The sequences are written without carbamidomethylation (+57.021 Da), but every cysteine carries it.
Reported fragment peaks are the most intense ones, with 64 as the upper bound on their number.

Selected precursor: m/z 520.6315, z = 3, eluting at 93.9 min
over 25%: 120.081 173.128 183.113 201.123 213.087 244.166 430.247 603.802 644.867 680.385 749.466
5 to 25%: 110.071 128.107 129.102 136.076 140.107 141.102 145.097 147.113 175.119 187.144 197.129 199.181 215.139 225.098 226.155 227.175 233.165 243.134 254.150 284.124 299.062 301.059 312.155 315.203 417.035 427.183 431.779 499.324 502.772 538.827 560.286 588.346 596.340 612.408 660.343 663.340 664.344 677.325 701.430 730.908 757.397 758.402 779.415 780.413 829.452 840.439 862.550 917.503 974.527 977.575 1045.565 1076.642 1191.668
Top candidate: VTAPDVDLHLK(prop)APK (90%)
Chemical formula: C71H118N18O21; Error: +0.5 ppm; Explained intensity: 61%; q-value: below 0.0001; Protein: Neuroblast differentiation-associated protein AHNAK (AHNAK, Q09666); Protein positions: 4916-4929; Measured neutral mass: 1558.873 Da; Order not shown by the fragments: none
Marked peaks:
147.113	y1
244.166	y2
315.203	y3
499.324	y4
612.408	y5
749.466	y6
862.550	y7
431.779	y7^2
977.575	y8
1076.642	y9
538.827	y9^2
1191.668	y10
596.340	y10^2
644.867	y11^2
430.247	y11^3
680.385	y12^2
730.908	y13^2
201.123	b2
129.102	y1-18
226.155	y2-18
183.113	b2-18
254.150	b3-18
173.128	a2
213.087	int(PD)
284.124	int(APD)
312.155	int(PDV)
427.183	int(PDVD)
677.325	int(PDVDLH)
110.071	immonium H

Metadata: Species in the dataset: Escherichia coli and Homo sapiens. Sample conditions: strain: A549; material: cells; treatment: no fixation; dose: 1 mM labeling reagent; time: 30 min labeling; medium: Ham's F-12K with 10% FBS. Digested with trypsin. Instrument: Orbitrap Eclipse (fragmentation by HCD).